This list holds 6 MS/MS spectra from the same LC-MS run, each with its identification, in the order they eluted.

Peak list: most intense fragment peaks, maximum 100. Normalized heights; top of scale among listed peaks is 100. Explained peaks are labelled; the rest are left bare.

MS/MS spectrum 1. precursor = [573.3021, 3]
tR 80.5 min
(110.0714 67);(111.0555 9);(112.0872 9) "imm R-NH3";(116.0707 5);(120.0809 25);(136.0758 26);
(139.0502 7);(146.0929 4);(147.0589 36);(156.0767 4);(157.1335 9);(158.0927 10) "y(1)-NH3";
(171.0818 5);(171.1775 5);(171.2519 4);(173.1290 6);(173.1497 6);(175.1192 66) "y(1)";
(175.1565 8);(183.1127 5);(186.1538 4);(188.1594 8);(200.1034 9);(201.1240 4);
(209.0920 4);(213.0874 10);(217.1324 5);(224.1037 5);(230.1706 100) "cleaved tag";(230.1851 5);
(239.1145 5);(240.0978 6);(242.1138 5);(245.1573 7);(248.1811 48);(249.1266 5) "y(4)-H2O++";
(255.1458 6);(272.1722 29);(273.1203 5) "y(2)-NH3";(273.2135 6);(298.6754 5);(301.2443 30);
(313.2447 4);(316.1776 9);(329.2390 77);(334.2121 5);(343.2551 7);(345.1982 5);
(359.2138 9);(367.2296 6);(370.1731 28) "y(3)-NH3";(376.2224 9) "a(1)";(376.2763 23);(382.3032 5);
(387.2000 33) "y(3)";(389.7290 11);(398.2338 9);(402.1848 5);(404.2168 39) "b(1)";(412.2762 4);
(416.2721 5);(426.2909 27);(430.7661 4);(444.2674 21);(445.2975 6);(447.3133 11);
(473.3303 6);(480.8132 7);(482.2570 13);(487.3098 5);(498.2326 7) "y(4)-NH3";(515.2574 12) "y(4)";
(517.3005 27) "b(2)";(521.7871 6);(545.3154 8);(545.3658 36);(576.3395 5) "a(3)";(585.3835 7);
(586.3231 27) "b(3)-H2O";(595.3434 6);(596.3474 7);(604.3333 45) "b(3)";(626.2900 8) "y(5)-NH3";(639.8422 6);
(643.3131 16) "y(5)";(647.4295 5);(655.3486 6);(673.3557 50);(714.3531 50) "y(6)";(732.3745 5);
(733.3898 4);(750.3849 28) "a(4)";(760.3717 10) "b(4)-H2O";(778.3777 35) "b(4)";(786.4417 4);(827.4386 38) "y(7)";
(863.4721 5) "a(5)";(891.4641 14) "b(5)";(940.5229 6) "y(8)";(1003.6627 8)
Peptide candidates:
  [+229.1629]-C[+71.0371]LSC[+71.0371]ILAQQPDR (90%)

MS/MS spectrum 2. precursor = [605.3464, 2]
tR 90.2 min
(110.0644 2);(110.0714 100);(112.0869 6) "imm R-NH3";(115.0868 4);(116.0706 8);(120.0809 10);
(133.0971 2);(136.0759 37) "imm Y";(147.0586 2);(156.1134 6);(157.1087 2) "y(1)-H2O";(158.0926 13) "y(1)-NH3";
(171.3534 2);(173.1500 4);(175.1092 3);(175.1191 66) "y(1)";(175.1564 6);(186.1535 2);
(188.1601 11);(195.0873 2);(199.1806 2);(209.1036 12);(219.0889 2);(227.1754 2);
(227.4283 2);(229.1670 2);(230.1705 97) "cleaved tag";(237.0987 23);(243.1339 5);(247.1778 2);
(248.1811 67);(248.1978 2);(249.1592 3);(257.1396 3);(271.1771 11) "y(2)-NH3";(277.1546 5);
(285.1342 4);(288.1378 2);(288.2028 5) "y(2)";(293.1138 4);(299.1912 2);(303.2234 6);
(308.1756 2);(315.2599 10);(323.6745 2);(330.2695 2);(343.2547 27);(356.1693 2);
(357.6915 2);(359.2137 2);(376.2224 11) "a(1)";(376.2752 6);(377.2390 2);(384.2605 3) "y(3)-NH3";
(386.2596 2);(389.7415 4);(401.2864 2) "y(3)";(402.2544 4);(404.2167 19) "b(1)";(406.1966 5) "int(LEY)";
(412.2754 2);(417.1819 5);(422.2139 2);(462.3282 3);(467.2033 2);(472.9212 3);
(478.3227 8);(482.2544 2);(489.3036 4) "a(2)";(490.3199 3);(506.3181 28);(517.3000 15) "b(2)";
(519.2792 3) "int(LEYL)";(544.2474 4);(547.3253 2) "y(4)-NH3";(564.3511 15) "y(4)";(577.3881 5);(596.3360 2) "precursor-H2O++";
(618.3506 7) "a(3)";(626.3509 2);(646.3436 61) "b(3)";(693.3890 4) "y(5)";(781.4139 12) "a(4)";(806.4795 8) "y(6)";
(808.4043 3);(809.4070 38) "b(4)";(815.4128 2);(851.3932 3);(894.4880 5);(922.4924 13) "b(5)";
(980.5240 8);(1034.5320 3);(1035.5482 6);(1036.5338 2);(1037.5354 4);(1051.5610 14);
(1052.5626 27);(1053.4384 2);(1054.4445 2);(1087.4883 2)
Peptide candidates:
  [+229.1629]-C[+71.0371]LEYLLR (90%)

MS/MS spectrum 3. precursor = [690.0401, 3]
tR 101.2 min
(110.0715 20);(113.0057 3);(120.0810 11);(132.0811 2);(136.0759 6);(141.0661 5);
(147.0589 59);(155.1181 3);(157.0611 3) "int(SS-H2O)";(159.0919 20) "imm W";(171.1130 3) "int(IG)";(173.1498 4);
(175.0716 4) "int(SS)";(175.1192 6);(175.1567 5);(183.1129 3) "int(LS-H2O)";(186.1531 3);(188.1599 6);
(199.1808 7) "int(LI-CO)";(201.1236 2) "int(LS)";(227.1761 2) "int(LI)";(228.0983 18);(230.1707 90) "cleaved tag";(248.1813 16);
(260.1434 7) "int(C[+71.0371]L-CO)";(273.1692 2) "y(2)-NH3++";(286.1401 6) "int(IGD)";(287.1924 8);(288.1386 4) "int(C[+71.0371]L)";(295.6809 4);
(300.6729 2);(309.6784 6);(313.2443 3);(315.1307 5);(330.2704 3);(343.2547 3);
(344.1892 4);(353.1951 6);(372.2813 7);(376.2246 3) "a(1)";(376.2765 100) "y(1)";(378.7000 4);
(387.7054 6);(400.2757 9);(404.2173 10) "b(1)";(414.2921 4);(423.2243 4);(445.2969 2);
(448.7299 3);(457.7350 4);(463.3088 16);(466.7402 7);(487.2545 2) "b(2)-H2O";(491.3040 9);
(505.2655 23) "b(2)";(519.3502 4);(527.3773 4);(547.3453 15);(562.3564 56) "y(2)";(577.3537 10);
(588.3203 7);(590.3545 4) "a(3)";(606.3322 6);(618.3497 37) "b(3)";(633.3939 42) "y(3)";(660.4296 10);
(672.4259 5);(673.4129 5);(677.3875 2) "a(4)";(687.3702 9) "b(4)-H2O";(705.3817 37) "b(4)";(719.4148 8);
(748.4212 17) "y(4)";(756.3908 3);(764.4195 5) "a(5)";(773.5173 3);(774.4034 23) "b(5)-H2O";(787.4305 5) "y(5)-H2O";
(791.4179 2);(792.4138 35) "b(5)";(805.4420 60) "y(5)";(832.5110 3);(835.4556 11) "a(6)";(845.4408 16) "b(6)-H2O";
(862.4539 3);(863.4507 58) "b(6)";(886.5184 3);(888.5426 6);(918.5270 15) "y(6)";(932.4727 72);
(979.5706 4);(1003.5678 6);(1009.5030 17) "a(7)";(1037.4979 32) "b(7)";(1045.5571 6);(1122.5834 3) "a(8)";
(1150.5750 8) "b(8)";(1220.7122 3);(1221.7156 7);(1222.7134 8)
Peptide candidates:
  [+229.1629]-C[+71.0371]TLSSAC[+71.0371]LIGDAWK[+229.1629] (90%)
Probable second peptide in the scan: [TMT6plex]-GLFIIDDK[TMT6plex], charge 2, m/z 689.93; its peaks: b(2) 400.2757, y(2) 491.3040, b(3) 547.3453, y(3) 606.3322, b(4) 660.4296, y(4) 719.4148, b(5) 773.5173, b(6) 888.5426, y(6) 979.5706, b(7) 1003.5678

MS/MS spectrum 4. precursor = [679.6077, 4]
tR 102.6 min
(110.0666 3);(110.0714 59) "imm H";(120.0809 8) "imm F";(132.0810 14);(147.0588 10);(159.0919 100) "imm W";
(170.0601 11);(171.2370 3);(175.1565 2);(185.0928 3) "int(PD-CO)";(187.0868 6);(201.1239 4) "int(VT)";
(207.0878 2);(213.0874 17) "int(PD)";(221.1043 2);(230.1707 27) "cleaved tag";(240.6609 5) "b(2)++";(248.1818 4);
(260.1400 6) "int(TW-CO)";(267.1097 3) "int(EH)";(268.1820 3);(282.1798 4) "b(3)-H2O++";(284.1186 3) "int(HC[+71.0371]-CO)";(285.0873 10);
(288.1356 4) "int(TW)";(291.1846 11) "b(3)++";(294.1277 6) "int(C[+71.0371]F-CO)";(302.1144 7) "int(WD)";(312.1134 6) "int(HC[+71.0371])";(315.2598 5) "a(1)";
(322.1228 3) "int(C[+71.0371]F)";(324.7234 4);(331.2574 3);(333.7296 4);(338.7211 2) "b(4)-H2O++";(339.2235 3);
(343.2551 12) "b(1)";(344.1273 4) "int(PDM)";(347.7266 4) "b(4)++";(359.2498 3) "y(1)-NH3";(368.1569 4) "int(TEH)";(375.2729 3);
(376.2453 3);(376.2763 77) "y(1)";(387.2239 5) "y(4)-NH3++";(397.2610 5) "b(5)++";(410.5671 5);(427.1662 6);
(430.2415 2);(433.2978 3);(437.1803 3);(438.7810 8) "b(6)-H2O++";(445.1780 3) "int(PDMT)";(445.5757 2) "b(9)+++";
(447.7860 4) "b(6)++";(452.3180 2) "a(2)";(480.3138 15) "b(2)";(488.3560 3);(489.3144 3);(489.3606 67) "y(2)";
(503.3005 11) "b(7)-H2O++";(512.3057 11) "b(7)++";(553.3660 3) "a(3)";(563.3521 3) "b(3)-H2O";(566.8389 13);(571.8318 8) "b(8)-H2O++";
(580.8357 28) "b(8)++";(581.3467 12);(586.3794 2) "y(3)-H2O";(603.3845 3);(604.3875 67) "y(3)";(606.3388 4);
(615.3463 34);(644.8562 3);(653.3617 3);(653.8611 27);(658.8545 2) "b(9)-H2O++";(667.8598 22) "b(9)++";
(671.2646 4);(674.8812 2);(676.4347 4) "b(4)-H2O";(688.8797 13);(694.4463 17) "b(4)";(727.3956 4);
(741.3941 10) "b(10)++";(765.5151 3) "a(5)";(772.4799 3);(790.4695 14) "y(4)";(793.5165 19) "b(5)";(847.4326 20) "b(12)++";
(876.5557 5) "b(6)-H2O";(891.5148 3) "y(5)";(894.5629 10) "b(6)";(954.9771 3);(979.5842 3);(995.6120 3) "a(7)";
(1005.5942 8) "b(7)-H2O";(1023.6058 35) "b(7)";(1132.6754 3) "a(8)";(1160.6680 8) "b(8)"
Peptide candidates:
  [+229.1629]-LHTLVTEHC[+71.0371]FPDMTWDIK[+229.1629] (90%)

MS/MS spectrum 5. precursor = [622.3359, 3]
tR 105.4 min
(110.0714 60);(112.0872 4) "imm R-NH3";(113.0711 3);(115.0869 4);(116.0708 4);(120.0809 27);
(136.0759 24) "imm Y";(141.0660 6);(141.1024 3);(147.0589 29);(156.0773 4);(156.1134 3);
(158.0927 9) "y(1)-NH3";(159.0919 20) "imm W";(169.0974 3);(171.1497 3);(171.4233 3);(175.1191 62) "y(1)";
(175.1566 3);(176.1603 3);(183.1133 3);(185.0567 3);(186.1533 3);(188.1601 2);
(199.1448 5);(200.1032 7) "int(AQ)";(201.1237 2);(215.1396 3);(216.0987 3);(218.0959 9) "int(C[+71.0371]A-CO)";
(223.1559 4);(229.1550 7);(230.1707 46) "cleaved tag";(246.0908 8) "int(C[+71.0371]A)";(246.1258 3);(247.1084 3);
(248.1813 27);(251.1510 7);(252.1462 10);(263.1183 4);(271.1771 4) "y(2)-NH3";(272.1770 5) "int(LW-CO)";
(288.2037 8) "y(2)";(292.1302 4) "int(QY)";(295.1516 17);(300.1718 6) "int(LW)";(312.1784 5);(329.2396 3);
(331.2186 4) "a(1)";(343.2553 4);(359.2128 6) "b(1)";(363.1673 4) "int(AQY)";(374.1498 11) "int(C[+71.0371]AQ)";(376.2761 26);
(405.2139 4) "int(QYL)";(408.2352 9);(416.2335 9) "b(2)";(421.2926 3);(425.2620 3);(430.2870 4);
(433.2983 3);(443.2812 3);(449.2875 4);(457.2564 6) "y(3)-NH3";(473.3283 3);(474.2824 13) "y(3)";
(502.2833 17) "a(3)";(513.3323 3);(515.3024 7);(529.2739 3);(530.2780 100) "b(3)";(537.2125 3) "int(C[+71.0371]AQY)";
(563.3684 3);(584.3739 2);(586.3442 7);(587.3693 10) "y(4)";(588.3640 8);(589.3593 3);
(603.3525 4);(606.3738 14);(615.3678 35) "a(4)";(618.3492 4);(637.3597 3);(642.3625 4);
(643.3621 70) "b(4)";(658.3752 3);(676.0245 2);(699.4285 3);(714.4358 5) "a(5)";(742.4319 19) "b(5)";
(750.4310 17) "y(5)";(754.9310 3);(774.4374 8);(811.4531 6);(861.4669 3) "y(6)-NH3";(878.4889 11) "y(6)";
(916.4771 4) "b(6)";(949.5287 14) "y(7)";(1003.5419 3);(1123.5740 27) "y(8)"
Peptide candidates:
  [+229.1629]-EGNLVC[+71.0371]AQYLWLR (90%)

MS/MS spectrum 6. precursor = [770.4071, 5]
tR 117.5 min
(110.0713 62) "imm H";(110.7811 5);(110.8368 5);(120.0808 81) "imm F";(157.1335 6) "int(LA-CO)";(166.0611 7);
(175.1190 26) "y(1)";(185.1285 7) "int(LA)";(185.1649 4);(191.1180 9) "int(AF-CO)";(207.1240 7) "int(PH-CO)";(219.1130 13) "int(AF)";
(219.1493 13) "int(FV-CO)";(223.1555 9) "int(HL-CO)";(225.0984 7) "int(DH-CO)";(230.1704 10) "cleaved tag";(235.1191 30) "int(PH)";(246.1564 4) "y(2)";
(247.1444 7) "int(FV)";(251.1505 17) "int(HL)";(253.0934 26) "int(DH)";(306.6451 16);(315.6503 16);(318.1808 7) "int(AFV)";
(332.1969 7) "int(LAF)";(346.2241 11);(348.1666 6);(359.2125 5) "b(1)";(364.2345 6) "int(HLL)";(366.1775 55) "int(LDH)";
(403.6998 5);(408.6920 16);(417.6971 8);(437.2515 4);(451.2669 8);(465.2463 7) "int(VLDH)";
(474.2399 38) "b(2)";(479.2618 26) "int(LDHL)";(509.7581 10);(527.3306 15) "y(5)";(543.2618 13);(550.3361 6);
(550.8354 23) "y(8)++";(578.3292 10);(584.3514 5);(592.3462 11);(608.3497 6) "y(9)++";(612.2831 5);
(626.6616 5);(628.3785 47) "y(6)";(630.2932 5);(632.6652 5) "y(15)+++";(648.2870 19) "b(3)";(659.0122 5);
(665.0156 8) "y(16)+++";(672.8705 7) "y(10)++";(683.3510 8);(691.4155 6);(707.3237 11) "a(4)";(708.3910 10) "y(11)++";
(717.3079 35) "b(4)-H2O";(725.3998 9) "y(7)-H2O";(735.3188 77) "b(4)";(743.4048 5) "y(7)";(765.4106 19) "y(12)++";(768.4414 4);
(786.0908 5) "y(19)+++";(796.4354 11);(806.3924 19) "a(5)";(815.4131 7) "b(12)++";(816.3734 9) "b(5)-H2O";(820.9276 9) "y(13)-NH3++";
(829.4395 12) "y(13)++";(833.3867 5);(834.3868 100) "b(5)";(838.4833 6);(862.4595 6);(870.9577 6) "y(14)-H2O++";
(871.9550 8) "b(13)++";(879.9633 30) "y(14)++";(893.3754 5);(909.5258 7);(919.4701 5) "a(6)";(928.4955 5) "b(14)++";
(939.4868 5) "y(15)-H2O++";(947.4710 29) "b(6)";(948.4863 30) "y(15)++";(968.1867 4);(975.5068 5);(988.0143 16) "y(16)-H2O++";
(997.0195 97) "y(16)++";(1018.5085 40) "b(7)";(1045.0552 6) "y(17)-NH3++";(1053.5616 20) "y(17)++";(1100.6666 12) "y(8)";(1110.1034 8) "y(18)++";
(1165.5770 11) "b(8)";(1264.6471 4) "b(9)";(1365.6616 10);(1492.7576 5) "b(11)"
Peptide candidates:
  [+229.1629]-EDC[+71.0371]SVLAFVLDHLLPHTQNAEDK[+229.1629]DTPALAR (90%)

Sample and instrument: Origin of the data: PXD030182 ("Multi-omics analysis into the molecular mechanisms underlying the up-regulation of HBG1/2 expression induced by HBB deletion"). The sample analysed here came from Homo sapiens. Sample conditions: strain: HUDEP2; material: cells; mixed conditions: wild type and HBB knockout. Enzyme: trypsin. Precursors were fragmented using HCD; instrument: LTQ Orbitrap.